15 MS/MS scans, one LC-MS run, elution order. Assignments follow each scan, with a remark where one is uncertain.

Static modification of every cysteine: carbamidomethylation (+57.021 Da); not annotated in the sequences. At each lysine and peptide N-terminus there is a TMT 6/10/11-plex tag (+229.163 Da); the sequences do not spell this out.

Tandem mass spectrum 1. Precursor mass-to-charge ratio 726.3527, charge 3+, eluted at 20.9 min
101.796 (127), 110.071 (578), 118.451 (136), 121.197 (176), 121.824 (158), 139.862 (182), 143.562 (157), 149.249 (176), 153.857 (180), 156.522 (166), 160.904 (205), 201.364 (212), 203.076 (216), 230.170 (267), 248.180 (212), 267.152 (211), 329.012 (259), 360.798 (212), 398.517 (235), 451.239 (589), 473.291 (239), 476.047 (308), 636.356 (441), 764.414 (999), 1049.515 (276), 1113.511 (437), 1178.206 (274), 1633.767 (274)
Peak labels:
473.291	b(3) +SGV
636.356	b(4) +Y
764.414	b(5) +Q
451.239	b(6)(2+) +H
1113.511	y(11)-CH4SO
110.071	Imm-H
230.170	whole tag
Putative IDs:
  SGVYQHVTGEM[Oxidation]M[Oxidation]GGHAVR: toss-up

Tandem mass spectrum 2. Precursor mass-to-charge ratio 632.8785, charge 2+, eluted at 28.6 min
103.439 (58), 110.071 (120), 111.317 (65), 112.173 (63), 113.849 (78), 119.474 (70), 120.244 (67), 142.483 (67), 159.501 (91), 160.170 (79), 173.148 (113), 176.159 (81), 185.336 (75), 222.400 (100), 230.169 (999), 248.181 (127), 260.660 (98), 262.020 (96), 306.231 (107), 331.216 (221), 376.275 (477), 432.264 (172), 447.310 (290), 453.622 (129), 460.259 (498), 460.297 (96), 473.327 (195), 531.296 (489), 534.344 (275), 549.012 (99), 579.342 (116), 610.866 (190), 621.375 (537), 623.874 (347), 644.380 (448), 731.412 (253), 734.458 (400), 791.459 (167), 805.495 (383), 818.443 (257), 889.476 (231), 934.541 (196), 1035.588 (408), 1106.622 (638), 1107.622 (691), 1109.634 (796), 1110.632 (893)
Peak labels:
376.275	y(1) +K
447.310	y(2) +A
534.344	y(3) +S
621.375	y(4) +S
734.458	y(5) +L
805.495	y(6) +A
934.541	y(7) +E
331.216	b(1) +T
460.259	b(2) +E
531.296	b(3) +A
644.380	b(4) +L
731.412	b(5) +S
818.443	b(6) +S
889.476	b(7) +A
432.264	a(2)
623.874	prec-H2O(2+)
230.169	whole tag
Putative IDs:
  TEALSSAK: near certain
Organism: Felis catus

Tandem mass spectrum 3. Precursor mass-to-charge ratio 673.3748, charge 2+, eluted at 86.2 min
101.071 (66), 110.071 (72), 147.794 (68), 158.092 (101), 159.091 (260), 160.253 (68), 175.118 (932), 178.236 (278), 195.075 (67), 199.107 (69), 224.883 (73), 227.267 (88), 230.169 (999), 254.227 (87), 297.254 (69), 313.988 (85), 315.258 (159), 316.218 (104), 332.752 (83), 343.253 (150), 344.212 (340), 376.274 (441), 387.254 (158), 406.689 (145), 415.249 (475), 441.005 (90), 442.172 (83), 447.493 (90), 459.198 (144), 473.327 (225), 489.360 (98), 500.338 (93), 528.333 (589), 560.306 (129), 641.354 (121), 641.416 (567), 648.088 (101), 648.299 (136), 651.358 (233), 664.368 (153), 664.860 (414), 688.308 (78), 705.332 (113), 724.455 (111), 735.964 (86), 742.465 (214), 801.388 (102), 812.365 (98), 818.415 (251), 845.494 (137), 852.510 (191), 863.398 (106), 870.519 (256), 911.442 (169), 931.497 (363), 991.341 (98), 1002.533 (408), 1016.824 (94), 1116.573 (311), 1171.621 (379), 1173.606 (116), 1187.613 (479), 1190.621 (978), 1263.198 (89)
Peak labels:
175.118	y(1) +R
705.332	y(5)
818.415	y(6) +L
931.497	y(7) +I
1002.533	y(8) +A
344.212	b(1) +N
415.249	b(2) +A
528.333	b(3) +I
641.416	b(4) +L
742.465	b(5) +T
870.519	b(6) +Q
1171.621	b(8) +WD
158.092	y(1)-NH3
459.198	y(3)-NH3
688.308	y(5)-NH3
801.388	y(6)-NH3
724.455	b(5)-H2O
852.510	b(6)-H2O
316.218	a(1)
387.254	a(2)
500.338	a(3)
664.368	prec-H2O(2+)
664.860	prec-NH3(2+)
101.071	Imm-Q
159.091	Imm-W
230.169	whole tag
Putative IDs:
  NAILTQWDR: near certain

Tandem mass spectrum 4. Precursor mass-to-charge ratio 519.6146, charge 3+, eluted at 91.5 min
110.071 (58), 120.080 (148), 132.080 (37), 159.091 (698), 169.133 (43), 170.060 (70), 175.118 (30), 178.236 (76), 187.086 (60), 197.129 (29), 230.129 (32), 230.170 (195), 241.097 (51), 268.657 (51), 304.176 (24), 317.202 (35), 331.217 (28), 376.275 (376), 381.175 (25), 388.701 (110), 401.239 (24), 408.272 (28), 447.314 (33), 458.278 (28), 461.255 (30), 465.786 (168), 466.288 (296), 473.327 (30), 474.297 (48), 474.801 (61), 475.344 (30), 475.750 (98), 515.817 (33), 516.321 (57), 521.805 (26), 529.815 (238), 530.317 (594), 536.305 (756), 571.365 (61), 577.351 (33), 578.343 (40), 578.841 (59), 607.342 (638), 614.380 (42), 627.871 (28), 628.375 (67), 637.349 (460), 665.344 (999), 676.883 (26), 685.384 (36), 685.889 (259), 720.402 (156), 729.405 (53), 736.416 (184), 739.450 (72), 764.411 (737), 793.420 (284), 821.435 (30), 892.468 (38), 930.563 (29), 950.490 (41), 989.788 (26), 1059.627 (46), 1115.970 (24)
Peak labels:
376.275	y(1) +K
536.305	y(2) +C
268.657	y(2)(2+)
607.342	y(3) +A
304.176	y(3)(2+)
793.420	y(4) +W
317.202	b(1) +S
461.255	b(3) +SG
665.344	b(5) +GF
764.411	b(6) +V
950.490	b(7) +W
388.701	y(4)-NH3(2+)
637.349	a(5)
736.416	a(6)
120.080	Imm-F
159.091	Imm-W
230.170	whole tag
Putative IDs:
  SSGGFVWACK: near certain
Organism: Felis catus

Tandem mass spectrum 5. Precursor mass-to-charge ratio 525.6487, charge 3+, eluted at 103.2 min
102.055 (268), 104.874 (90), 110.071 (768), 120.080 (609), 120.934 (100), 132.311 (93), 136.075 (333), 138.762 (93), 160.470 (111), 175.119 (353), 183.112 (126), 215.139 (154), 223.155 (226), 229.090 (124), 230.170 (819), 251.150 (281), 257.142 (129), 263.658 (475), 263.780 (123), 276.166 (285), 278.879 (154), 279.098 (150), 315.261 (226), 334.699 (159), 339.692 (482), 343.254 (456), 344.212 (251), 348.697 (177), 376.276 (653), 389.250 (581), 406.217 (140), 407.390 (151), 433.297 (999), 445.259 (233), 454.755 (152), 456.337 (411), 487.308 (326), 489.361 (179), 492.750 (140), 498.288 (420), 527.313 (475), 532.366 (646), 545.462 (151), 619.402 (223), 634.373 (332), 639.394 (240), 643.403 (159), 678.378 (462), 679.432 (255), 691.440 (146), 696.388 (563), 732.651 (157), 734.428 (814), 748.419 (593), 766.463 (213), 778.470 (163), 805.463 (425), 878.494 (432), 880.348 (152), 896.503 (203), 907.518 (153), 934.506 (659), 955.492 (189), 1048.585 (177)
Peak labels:
376.276	y(1) +K
433.297	y(2) +G
532.366	y(3) +V
679.432	y(4) +F
766.463	y(5) +S
344.212	b(2) +GG
498.288	b(4) +PG
696.388	b(6) +PT
896.503	b(8) +LS
678.378	b(6)-H2O
878.494	b(8)-H2O
120.080	Imm-F
230.170	whole tag
Putative IDs:
  GGPGPTLSFVGK: near certain
Organism: Felis catus

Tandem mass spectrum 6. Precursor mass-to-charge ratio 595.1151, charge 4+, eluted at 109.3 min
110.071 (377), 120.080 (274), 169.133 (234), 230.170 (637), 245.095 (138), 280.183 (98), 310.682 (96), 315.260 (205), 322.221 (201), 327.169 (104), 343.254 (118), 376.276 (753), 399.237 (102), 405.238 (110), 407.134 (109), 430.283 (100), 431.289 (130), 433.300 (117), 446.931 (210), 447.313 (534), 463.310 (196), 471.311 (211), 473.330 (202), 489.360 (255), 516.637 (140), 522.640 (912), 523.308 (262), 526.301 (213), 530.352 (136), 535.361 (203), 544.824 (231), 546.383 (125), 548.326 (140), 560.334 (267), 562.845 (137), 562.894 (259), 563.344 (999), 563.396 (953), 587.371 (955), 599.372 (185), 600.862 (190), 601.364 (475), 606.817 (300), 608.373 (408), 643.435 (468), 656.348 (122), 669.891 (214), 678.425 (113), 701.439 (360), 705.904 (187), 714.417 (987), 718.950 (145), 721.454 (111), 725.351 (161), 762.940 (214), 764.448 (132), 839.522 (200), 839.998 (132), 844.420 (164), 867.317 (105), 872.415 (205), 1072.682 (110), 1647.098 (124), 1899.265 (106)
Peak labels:
376.276	y(1) +K
447.313	y(2) +A
546.383	y(3) +V
643.435	y(4) +P
322.221	y(4)(2+)
343.254	b(1) +I
599.372	b(4) +ANA
535.361	b(6)(2+) +LK
714.417	b(9)(2+) +END
762.940	b(10)(2+) +P
430.283	y(2)-NH3
705.904	b(9)-NH3(2+)
315.260	a(1)
230.170	whole tag
Putative IDs:
  IANALKENDPPIPVAK: near certain
Organism: Felis catus

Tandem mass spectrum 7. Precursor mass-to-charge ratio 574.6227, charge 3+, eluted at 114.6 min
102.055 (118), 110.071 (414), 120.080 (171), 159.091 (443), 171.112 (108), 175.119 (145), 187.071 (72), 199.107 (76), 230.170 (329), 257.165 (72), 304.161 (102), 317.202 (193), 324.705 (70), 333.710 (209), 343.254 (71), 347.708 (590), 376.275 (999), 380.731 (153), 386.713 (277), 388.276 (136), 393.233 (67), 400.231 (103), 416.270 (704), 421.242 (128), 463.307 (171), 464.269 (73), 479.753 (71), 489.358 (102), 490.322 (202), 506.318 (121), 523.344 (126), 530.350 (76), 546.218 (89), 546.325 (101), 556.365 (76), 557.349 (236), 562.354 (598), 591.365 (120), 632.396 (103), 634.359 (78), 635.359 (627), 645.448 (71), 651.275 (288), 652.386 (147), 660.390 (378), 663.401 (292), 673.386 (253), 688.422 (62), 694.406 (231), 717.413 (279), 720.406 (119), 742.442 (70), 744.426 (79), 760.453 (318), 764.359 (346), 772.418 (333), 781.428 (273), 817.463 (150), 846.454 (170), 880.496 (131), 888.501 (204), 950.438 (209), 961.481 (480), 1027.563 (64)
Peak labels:
175.119	y(1) +R
304.161	y(2) +E
651.275	y(5) +SME
764.359	y(6) +L
950.438	y(7) +W
393.233	b(1) +Y
506.318	b(2) +L
635.359	b(3) +E
772.418	b(4) +H
386.713	b(4)(2+)
479.753	b(5)(2+) +W
744.426	a(4)
102.055	Imm-E
110.071	Imm-H
159.091	Imm-W
230.170	whole tag
Putative IDs:
  YLEHWLSMEER: near certain
Organism: Felis catus
Likely interfering peptide: FIPTEAIEQSK, charge 3, m/z 574.33; its peaks: y(1) 376.275, y(2) 463.307, b(2) 490.322, y(3) 591.365, b(4) 688.422, y(4) 720.406, b(5) 817.463, b(6) 888.501

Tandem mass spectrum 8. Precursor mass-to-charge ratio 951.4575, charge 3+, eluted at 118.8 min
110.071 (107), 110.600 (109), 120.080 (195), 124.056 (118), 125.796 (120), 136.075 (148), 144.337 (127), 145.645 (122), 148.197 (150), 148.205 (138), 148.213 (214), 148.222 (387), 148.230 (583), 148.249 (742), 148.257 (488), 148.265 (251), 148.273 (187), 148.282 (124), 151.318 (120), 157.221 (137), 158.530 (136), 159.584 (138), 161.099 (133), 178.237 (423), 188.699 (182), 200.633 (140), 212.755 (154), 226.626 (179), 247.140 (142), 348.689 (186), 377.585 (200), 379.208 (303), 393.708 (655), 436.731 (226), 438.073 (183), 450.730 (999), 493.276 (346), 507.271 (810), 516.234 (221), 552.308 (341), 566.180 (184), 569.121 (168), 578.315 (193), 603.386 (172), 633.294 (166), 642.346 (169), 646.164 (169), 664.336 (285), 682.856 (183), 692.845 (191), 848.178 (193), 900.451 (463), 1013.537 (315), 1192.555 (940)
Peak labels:
379.208	y(3) +GFR
1192.555	y(11)
552.308	b(3) +GQH
393.708	b(5)(2+) +YA
900.451	b(6) +N
450.730	b(6)(2+)
1013.537	b(7) +I
507.271	b(7)(2+)
664.336	b(9)(2+) +WQ
692.845	b(10)(2+) +G
110.071	Imm-H
120.080	Imm-F
136.075	Imm-Y
Putative IDs:
  GQHYANIWQGEFPVTNTGEDGFR: very likely
Organism: Felis catus

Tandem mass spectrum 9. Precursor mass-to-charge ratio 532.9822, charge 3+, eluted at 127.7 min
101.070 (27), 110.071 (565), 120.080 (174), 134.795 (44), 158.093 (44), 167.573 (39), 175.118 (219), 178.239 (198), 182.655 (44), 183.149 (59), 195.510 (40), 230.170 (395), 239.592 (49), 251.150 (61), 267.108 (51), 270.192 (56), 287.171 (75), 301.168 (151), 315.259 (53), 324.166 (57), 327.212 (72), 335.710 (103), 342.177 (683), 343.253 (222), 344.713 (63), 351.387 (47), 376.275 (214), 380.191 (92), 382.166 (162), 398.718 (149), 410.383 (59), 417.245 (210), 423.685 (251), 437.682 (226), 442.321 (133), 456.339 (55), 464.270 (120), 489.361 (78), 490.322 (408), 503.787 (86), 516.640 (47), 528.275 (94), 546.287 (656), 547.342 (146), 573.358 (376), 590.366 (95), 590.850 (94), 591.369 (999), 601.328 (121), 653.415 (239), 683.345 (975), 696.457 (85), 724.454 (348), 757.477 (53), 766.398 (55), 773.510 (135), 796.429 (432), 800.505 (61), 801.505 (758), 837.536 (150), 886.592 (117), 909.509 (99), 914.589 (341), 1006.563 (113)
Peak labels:
175.118	y(1) +R
417.245	y(3) +IE
546.287	y(4) +E
683.345	y(5) +H
342.177	y(5)(2+)
796.429	y(6) +L
398.718	y(6)(2+)
909.509	y(7) +L
1006.563	y(8) +P
503.787	y(8)(2+)
343.253	b(1) +I
490.322	b(2) +F
591.369	b(3) +T
801.505	b(5) +PL
914.589	b(6) +L
590.850	b(8)(2+) +HE
158.093	y(1)-NH3
528.275	y(4)-H2O
573.358	b(3)-H2O
315.259	a(1)
773.510	a(5)
886.592	a(6)
251.150	LH internal
267.108	HE internal
380.191	LHE internal
110.071	Imm-H
120.080	Imm-F
230.170	whole tag
Putative IDs:
  IFTPLLHEIER: near certain
Organism: Felis catus

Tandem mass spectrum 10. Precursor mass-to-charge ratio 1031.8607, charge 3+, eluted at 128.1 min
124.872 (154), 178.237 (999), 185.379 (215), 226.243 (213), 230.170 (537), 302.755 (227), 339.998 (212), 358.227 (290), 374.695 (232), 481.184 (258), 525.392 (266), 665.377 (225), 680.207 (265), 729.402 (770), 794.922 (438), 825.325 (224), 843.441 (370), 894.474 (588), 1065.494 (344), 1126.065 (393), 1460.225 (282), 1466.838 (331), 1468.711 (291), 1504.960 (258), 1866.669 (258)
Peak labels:
1065.494	y(9)
1126.065	y(17)(2+)
358.227	b(1) +Q
843.441	b(5)
665.377	b(7)(2+) +KE
729.402	b(8)(2+) +Q
794.922	b(9)(2+) +M
894.474	b(11)(2+) +AQ
1460.225	b(21)(2+)
230.170	whole tag
Putative IDs:
  QLQEDKEQMAQQLAEETQGFQR: very likely
Organism: Felis catus

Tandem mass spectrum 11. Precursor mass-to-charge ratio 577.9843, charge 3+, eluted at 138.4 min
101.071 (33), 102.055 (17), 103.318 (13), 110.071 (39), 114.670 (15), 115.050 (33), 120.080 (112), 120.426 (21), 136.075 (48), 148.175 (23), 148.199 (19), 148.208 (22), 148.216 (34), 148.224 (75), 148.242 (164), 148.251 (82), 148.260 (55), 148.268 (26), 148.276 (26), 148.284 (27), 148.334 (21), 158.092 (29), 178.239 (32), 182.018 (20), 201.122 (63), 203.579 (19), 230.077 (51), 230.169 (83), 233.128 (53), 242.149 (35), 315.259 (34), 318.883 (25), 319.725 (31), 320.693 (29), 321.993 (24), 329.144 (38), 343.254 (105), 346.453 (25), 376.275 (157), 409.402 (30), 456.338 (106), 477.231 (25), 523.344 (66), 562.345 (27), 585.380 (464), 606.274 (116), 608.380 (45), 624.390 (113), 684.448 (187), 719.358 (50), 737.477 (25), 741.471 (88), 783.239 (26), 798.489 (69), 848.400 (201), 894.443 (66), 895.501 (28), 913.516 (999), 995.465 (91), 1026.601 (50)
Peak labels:
376.275	y(1) +K
523.344	y(2) +F
624.390	y(3) +T
737.477	y(4) +L
477.231	b(2) +SC
606.274	b(3) +E
719.358	b(4) +I
848.400	b(5) +E
995.465	b(6) +F
102.055	Imm-E
120.080	Imm-F
230.169	whole tag
Putative IDs:
  SCEIEFLTFK: near certain

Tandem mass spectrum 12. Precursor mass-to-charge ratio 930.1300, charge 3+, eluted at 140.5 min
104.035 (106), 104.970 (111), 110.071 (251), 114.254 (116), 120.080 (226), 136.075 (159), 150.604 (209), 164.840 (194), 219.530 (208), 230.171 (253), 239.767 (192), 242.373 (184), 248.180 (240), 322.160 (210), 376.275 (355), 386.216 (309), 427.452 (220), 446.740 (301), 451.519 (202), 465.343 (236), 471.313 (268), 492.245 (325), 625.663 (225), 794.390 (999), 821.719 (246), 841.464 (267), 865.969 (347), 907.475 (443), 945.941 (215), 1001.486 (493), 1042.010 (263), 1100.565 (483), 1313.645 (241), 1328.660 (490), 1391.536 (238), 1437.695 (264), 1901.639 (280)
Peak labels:
386.216	y(3) +PNR
794.390	y(7)
907.475	y(8) +L
1313.645	y(11) +QFM
471.313	b(2) +QL
841.464	b(6)
1001.486	b(7) +C
1100.565	b(8) +V
1328.660	b(10) +VE
110.071	Imm-H
120.080	Imm-F
230.171	whole tag
Putative IDs:
  QLPDGTCVVEFQFMLPSSHPNR: very likely
Organism: Felis catus

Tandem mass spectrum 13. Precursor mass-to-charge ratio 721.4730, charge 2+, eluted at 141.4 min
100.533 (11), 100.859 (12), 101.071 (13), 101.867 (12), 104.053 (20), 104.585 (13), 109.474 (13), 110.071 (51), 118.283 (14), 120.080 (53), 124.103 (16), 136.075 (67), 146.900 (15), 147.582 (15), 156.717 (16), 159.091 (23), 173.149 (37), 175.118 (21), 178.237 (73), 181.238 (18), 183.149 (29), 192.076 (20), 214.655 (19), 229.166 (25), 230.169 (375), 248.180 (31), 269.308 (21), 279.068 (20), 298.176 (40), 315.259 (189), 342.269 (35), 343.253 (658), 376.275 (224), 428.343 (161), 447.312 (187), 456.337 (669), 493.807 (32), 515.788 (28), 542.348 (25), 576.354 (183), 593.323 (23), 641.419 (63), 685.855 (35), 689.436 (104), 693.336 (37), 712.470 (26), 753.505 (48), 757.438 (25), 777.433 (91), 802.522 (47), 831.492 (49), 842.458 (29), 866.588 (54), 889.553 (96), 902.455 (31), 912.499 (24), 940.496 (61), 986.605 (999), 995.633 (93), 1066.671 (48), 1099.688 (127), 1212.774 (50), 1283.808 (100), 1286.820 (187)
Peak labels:
376.275	y(1) +K
447.312	y(2) +A
576.354	y(3) +E
689.436	y(4) +L
802.522	y(5) +L
889.553	y(6) +S
986.605	y(7) +P
493.807	y(7)(2+)
1099.688	y(8) +I
343.253	b(1) +L
456.337	b(2) +I
753.505	b(5) +PSL
866.588	b(6) +L
995.633	b(7) +E
1066.671	b(8) +A
315.259	a(1)
428.343	a(2)
712.470	prec-H2O(2+)
298.176	IPS internal
230.169	whole tag
Putative IDs:
  LIPSLLEAK: near certain
Organism: Felis catus

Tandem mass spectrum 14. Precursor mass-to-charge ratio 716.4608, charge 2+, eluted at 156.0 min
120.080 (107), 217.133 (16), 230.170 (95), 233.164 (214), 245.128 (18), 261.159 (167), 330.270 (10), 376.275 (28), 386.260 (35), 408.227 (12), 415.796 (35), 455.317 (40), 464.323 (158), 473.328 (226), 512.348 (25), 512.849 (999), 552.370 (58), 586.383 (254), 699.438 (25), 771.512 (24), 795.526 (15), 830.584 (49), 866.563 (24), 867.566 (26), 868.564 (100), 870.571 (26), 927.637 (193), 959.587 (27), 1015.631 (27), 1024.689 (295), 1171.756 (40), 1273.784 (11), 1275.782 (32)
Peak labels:
376.275	y(1) +K
473.328	y(2) +P
830.584	y(3) +K
927.637	y(4) +P
464.323	y(4)(2+)
959.587	b(5)
455.317	y(2)-H2O
230.170	whole tag
Putative IDs:
  STSPKPK: likely

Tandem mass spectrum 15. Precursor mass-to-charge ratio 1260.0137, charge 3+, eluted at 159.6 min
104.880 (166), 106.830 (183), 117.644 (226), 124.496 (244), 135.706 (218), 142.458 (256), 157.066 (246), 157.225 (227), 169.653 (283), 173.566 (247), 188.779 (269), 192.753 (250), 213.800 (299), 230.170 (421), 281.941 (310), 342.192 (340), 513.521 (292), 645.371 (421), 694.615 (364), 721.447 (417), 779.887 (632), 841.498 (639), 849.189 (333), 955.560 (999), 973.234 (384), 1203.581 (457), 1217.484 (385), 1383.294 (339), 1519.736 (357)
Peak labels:
721.447	y(4)
955.560	y(6) +PH
645.371	b(4)
841.498	b(6) +PV
1203.581	b(9) +SDC
230.170	whole tag
Putative IDs:
  TNLSPVSDCVQQVVELLQEQNIVPHTIMK: toss-up

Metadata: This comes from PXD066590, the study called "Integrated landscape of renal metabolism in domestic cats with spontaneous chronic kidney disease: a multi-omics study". Source species: Felis catus. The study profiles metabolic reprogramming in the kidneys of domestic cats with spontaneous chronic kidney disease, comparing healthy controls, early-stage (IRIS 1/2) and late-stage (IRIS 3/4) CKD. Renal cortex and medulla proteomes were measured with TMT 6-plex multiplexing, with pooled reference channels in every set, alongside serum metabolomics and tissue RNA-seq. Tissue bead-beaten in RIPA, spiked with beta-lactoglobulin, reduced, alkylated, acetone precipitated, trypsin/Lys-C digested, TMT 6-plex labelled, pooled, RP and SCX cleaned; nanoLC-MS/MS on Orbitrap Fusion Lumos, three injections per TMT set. Recorded for this sample: material: kidney medulla. enzyme=trypsin. MS/MS acquired on Orbitrap Fusion Lumos.